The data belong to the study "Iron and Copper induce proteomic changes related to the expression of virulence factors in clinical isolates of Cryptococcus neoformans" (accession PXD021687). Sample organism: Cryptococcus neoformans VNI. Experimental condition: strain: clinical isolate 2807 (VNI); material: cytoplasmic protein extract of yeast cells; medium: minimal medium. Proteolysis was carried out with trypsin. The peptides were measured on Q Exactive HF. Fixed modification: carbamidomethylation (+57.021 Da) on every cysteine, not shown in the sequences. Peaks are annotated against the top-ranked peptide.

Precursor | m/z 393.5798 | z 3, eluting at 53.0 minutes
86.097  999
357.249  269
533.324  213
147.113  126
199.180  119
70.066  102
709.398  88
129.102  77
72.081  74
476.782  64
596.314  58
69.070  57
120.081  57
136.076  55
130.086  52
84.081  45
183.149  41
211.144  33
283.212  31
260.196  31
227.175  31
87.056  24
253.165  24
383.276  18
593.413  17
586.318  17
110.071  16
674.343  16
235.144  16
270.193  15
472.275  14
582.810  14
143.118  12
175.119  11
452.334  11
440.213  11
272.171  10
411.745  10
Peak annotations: 70.066 P immonium, 84.081 K-NH3 immonium, 86.097 L/I immonium, 87.056 N immonium, 129.102 y1-H2O, 130.086 y1-NH3, 147.113 y1, 183.149 internal PI-CO, 199.180 a2, 211.144 internal PI, 227.175 b2, 260.196 y2, 270.193 internal LR, 357.249 y3, 383.276 b3, 411.745 b7(2+), 440.213 internal PIND, 472.275 y4, 476.782 y8(2+), 533.324 y9(2+), 586.318 y5, 593.413 b5
Sequence: ILRPINDPLK
Confidence in the match: very strong
Elemental formula: C54H95N15O14; Cleavages seen: 8 of 9; From protein: dihydroxy-acid dehydratase (CNAG_05497, J9VWV5); Position in protein: 402-411; Measured neutral mass: 1177.718 Da; Residues whose order the peaks leave open: P4-I5